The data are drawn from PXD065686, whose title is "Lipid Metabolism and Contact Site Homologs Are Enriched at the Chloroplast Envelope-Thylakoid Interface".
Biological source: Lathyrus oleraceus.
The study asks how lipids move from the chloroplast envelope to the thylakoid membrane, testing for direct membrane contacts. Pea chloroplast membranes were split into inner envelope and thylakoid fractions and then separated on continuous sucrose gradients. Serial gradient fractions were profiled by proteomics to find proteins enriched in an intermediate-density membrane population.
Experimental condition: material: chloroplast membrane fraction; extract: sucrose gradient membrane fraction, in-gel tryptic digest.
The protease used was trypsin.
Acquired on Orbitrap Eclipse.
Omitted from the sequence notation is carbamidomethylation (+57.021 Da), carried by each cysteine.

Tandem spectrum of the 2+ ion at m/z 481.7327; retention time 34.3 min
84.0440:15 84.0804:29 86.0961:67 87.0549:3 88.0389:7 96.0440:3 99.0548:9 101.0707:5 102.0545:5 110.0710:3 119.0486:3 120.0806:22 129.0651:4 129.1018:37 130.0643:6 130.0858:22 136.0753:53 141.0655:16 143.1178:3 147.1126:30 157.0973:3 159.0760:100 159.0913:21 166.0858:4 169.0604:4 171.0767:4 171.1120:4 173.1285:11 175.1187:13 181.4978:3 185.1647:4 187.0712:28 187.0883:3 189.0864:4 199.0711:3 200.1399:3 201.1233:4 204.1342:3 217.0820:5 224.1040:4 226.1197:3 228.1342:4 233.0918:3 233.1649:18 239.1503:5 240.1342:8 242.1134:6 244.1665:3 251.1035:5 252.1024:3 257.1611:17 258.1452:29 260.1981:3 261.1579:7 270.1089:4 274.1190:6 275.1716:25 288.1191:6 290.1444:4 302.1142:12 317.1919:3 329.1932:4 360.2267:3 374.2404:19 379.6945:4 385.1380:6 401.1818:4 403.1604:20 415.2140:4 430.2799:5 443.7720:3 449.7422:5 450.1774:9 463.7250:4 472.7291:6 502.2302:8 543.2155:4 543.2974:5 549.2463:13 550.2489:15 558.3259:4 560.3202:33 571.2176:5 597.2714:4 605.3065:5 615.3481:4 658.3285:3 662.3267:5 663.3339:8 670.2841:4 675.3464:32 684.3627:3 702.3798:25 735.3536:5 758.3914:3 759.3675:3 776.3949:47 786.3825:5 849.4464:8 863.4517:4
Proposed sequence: DATDWVQK
How sure: 99%
Formula: C42H63N11O15
Theoretical neutral mass: 961.4505 Da
Precursor mass error: +0.3 ppm
Explained intensity: 56%
Bonds covered: 6 of 7
Species: Pisum sativum
Measured neutral mass: 961.451 Da
Ion assignments:
147.1126: y1
275.1716: y2
374.2404: y3
560.3202: y4
675.3464: y5
776.3949: y6
187.0712: b2
288.1191: b3
129.1018: y1-H2O
130.0858: y1-NH3
257.1611: y2-H2O
258.1452: y2-NH3
543.2974: y4-NH3
759.3675: y6-NH3
379.6945: y6-H2O++
415.2140: y7-H2O++
169.0604: b2-H2O
270.1089: b3-H2O
385.1380: b4-H2O
571.2176: b5-H2O
670.2841: b6-H2O
88.0389: a1
159.0760: a2
472.7291: parent-H2O++
189.0864: int TD-CO
199.0711: int TD-H2O
200.1399: int VQ-CO
217.0820: int TD
228.1342: int VQ
274.1190: int DW-CO
302.1142: int DW
401.1818: int DWV
403.1604: int TDW
502.2302: int TDWV
84.0440: immonium Q-NH3
84.0804: immonium K-NH3
101.0707: immonium Q
159.0913: immonium W